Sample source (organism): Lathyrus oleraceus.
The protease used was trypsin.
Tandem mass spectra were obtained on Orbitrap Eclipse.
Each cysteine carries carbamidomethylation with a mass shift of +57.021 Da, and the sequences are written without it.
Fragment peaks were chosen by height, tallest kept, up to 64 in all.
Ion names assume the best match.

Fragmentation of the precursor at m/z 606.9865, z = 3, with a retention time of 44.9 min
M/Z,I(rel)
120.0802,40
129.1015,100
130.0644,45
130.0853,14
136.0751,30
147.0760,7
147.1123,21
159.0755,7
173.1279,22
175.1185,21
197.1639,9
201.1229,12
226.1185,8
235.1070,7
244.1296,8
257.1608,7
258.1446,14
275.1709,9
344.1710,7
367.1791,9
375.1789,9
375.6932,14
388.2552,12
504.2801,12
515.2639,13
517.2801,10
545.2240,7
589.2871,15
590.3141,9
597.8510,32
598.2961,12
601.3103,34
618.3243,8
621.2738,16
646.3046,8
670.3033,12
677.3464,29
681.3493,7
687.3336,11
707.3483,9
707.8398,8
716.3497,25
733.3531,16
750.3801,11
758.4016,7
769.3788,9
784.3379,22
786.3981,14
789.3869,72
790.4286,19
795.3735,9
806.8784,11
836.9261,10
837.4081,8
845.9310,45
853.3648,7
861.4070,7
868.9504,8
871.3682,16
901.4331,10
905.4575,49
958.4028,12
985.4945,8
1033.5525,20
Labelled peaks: 129.1015 y1-H2O, 130.0853 y1-NH3, 147.1123 y1, 173.1279 internal LS-CO, 201.1229 internal LS, 244.1296 internal KD, 257.1608 y2-H2O, 258.1446 y2-NH3, 275.1709 y2, 344.1710 b6^2, 388.2552 y3, 515.2639 b9^2, 517.2801 y9^2, 590.3141 y5, 601.3103 precursor-NH3^3, 670.3033 b6-NH3, 677.3464 y6, 681.3493 y12^2, 687.3336 b6, 707.3483 b13-H2O^2, 707.8398 b13-NH3^2, 716.3497 b13^2, 758.4016 a7, 769.3788 b7-NH3, 786.3981 b7, 789.3869 y14^2, 790.4286 y7, 836.9261 b15^2, 837.4081 y15-NH3^2, 845.9310 y15^2, 905.4575 y8, 1033.5525 y9
Leading candidate: KLSEDNVKDLSSDLQK (high, 99%)
Theoretical neutral mass: 1817.9371 Da
Share of listed intensity explained: 59%
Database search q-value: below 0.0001
From protein: Ribosome-recycling factor, chloroplastic (KIW84_061683, A0A9D4W348)
Protein positions: 229-244
Species: Pisum sativum
Precursor neutral mass: 1817.938 Da